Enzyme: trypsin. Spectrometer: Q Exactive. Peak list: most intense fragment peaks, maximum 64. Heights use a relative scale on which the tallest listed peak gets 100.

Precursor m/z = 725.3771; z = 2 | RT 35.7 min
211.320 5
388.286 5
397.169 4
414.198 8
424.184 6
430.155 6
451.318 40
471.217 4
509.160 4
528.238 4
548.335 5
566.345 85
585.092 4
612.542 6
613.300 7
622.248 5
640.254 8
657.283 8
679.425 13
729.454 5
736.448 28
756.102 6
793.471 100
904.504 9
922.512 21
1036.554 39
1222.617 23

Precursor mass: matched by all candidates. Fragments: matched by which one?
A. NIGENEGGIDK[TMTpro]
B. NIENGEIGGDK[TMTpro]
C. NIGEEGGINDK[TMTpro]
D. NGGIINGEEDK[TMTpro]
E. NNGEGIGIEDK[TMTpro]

Final answer: A, NIGENEGGIDK[TMTpro]. Matches (b and y ions) = 11 for A, 8 for B, 7 for C, 2 for D and 2 for E.

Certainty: 0.99
Peak assignments: 451.318 (y1+), 566.345 (y2+), 679.425 (y3+), 736.448 (y4+), 793.471 (y5+), 922.512 (y6+), 1036.554 (y7+), 1222.617 (y9+), 414.198 (b4+), 528.238 (b5+), 657.283 (b6+), 548.335 (y2-H2O+), 904.504 (y6-H2O+), 397.169 (b4-NH3+), 640.254 (b6-NH3+), 430.155 (int. GENE)